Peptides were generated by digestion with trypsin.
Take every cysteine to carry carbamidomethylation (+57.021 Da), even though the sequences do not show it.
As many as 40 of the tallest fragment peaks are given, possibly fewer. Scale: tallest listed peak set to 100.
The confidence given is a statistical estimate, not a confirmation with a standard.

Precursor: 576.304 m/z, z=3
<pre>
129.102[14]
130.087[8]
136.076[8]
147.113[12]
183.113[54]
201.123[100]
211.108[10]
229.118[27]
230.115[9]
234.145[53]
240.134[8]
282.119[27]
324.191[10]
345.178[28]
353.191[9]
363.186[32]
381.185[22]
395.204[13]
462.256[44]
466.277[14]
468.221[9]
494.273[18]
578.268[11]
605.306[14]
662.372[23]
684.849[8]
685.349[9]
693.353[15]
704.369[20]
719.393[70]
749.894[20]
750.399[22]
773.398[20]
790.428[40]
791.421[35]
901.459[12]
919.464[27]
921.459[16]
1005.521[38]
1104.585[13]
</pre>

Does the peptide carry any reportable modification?
No, nothing to report.

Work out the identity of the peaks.
- a2, 201.123
- y7, 719.393
- y2, 234.145
- y4, 462.256
- y8, 790.428
- y10, 1005.521
- y3, 363.186
- y3-H2O, 345.178
- b2, 229.118
- internal GSH, 282.119
- b9-H2O, 919.464
- y6, 662.372
- internal GSHV, 381.185
- y15^2 iso1, 750.399
- b7-H2O, 704.369
- y15^2, 749.894
- y8-NH3, 773.398
- y14^2, 693.353
- b6-H2O, 605.306
- y1-H2O, 129.102
- y11, 1104.585
- internal LGSH, 395.204
- y9-NH3, 901.459
- y1, 147.113
- b3-H2O, 324.191
- b2-H2O, 211.108
- y1-NH3, 130.087

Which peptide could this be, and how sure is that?
  EVLGSHVSQAGSLVESK, probability 0.99